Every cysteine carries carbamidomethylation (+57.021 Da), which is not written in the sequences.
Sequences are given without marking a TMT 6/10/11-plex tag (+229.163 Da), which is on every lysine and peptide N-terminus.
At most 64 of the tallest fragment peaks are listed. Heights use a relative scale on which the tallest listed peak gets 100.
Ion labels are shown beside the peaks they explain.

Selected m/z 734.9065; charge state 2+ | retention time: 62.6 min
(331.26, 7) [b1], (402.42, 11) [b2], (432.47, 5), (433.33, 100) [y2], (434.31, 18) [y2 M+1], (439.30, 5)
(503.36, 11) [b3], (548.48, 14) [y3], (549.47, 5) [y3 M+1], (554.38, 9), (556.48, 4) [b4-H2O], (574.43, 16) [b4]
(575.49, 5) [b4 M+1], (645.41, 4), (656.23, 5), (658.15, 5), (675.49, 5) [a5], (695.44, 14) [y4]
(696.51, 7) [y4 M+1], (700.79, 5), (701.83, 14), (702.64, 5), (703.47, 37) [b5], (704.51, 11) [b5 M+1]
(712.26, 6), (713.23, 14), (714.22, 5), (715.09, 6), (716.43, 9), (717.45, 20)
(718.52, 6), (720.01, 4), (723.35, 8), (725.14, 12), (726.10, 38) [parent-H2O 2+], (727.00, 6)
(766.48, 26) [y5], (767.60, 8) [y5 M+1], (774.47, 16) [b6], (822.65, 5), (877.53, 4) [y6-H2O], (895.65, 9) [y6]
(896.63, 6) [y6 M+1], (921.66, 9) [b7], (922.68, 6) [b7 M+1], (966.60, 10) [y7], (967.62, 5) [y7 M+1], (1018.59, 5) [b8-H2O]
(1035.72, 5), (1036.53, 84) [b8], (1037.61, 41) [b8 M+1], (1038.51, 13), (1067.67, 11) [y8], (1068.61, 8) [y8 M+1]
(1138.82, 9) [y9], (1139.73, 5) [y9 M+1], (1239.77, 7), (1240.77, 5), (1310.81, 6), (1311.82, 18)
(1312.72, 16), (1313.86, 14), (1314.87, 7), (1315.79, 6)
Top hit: TATAEAFDGK [firm]
Elemental formula: C59[13C]8H107N13[15N]2O21
Precursor error: +0.6 ppm
Cleavages seen: 8 of 9
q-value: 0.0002
Residues whose order the peaks leave open: G9-K10

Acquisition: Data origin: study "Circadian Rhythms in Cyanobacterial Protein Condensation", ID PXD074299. Origin (species): Synechococcus elongatus PCC 7942 = FACHB-805. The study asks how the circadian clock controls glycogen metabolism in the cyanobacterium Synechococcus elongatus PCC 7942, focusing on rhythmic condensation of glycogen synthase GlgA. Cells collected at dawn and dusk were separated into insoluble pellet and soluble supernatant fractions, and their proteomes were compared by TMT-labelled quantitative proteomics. Recorded for this sample: strain: PCC 7942; time: dawn; extract: soluble supernatant fraction. The peptides come from proteins digested with trypsin. Acquisition: CID on Orbitrap Fusion Lumos. The fragment scans are low resolution (about ±0.5 m/z).